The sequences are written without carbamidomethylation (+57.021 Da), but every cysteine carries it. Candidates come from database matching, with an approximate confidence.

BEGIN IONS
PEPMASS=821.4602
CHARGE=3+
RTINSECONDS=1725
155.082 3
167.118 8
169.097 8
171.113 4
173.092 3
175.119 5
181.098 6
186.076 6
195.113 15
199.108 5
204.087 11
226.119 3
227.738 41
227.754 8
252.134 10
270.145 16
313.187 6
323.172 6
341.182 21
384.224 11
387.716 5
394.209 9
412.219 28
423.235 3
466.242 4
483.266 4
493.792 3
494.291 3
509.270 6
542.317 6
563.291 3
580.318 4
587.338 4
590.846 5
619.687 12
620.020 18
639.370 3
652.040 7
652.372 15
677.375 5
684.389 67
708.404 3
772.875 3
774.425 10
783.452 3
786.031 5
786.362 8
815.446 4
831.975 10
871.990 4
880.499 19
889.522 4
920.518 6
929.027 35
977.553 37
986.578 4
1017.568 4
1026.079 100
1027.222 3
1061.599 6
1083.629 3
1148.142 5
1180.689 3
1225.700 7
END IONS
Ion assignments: 175.119 -> y1 +R, 483.266 -> y4 +PPN, 580.318 -> y5 +P, 677.375 -> y6 +P, 774.425 -> y7 +P, 387.716 -> y7^2, 1225.700 -> y12, 783.452 -> y15^2 +PSR, 831.975 -> y16^2 +P, 880.499 -> y17^2 +P, 929.027 -> y18^2 +P, 977.553 -> y19^2 +P, 1026.079 -> y20^2 +P, 1061.599 -> y21^2 +A, 169.097 -> b2 +AP, 270.145 -> b3 +T, 341.182 -> b4 +A, 412.219 -> b5 +A, 509.270 -> b6 +P, 466.242 -> y4-NH3, 563.291 -> y5-NH3, 871.990 -> y17-NH3^2, 920.518 -> y18-NH3^2, 1017.568 -> y20-NH3^2, 252.134 -> b3-H2O, 323.172 -> b4-H2O, 394.209 -> b5-H2O, 313.187 -> a4, 384.224 -> a5, 155.082 -> internal PG, 167.118 -> internal PP-CO, 171.113 -> internal PT-CO, 173.092 -> internal TA, 181.098 -> internal PT-H2O, 195.113 -> internal PP, 199.108 -> internal PT
Proposed sequence: APTAAPPPPPPSRPGVVVPPPPPNR [confident]
Modifications: none; Calculated mass: 2461.3594 Da; Order not shown by the fragments: A1-P2, P11-R13, P14-V18, P22-N24

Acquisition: Proteins were cut into peptides with trypsin. How were the ions fragmented? By HCD.